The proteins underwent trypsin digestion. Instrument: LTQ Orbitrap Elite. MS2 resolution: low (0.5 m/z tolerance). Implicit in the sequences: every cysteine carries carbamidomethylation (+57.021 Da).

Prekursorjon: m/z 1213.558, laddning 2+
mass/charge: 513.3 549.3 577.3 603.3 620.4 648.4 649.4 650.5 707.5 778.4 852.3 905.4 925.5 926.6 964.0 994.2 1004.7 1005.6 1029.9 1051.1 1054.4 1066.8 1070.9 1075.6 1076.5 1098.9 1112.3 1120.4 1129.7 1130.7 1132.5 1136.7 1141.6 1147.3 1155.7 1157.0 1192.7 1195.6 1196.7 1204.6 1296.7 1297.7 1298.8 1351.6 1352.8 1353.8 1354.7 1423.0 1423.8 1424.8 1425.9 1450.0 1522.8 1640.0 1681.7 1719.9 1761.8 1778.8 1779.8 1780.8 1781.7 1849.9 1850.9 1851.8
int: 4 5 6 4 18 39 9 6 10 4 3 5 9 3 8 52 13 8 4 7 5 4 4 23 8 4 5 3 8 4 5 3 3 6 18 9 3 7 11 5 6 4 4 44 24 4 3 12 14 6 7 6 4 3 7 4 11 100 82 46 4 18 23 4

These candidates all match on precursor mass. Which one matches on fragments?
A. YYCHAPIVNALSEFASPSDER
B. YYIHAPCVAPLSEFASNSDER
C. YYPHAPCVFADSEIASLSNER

Select B (YYIHAPCVAPLSEFASNSDER). How many b and y ions match? 5 for A, 19 for B and 4 for C.

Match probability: 99%
Explained peaks:
- y6, 707.5
- y7, 778.4
- y8, 925.5
- y9, 1054.4
- y10, 1141.6
- y12, 1351.6
- y13, 1423.0
- y15, 1681.7
- y16, 1778.8
- y17, 1849.9
- y18²⁺, 994.2
- b4, 577.3
- b5, 648.4
- b7, 905.4
- b8, 1004.7
- b9, 1075.6
- b15, 1719.9
- y5-NH3, 603.3
- y16-NH3, 1761.8
- a4, 549.3
- y5 or a5, 620.4
- prec-H2O²⁺, 1204.6
- b5 iso1, 649.4
- y8 iso1, 926.6
- b8 iso1, 1005.6
- b9 iso1, 1076.5
- y12 iso1, 1352.8
- y16 iso1, 1779.8
- y17 iso1, 1850.9